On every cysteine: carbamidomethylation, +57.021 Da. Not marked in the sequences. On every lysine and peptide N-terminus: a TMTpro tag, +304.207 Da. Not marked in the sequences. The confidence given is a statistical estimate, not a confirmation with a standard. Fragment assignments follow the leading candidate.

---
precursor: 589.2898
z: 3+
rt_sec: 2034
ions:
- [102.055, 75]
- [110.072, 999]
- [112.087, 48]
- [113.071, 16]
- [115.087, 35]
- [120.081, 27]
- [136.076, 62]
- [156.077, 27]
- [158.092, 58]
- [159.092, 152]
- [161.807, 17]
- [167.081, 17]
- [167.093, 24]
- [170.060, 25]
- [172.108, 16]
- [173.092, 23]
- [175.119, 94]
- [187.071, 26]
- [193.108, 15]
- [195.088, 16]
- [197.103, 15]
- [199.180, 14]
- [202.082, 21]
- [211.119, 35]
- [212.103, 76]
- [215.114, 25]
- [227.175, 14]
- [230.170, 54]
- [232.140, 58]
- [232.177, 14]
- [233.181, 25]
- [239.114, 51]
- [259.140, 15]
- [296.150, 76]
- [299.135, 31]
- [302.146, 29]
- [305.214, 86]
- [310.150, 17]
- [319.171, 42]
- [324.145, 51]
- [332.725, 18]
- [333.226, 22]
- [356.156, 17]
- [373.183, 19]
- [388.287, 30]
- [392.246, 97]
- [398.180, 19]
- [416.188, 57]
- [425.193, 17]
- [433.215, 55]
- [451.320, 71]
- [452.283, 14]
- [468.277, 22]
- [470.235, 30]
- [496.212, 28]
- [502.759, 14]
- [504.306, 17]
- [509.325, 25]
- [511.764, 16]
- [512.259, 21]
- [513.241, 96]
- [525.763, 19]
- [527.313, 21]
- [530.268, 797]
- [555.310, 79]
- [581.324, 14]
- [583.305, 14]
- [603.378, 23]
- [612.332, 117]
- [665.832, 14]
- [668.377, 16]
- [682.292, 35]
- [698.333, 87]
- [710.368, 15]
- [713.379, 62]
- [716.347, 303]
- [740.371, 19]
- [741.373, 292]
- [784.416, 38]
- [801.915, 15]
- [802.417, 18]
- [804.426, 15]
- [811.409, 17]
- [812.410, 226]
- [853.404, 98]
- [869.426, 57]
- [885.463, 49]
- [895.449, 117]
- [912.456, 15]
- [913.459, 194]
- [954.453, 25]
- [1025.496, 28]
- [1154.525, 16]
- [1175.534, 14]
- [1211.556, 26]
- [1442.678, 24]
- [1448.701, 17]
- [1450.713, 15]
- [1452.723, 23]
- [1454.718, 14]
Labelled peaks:
* 175.119 = y1
* 232.140 = y2
* 319.171 = y3
* 433.215 = y4
* 530.268 = y5
* 716.347 = y6
* 853.404 = y7
* 954.453 = y8
* 1025.496 = y9
* 1154.525 = y10
* 1211.556 = y11
* 392.246 = b1
* 555.310 = b2
* 612.332 = b3
* 741.373 = b4
* 812.410 = b5
* 913.459 = b6
* 525.763 = b7++
* 158.092 = y1-NH3
* 215.114 = y2-NH3
* 302.146 = y3-NH3
* 416.188 = y4-NH3
* 512.259 = y5-H2O
* 698.333 = y6-H2O
* 895.449 = b6-H2O
* 527.313 = a2
* 713.379 = a4
* 784.416 = a5
* 885.463 = a6
* 173.092 = AT internal
* 187.071 = GE internal
* 202.082 = NS internal
* 211.119 = TH-CO internal
* 212.103 = PN internal
* 239.114 = TH internal
* 296.150 = HW-CO internal
* 299.135 = PNS internal
* 310.150 = ATH internal
* 324.145 = HW internal
* 356.156 = PNSG internal
* 398.180 = WPN internal
* 425.193 = THW internal
* 102.055 = immonium E
* 110.072 = immonium H
* 112.087 = immonium R-NH3
* 136.076 = immonium Y
* 159.092 = immonium W
* 305.214 = intact tag
Interpretation: SYGEATHWPNSGR
Chance of being right: 0.99
Modifications: only the fixed ones
Theoretical neutral mass: 1764.8504 Da
Mass error: -1.6 ppm
Intensity explained: 81%
Bonds covered: 12 of 12
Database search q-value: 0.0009
Measured neutral mass: 1764.848 Da
Order not fixed by the main ion series: none

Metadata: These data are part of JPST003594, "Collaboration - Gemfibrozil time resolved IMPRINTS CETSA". This sample is of Homo sapiens origin. Recorded for this sample: strain: PC3; fraction: 7. The peptides result from digestion with trypsin. MS2 spectra: HCD, acquired on Q Exactive.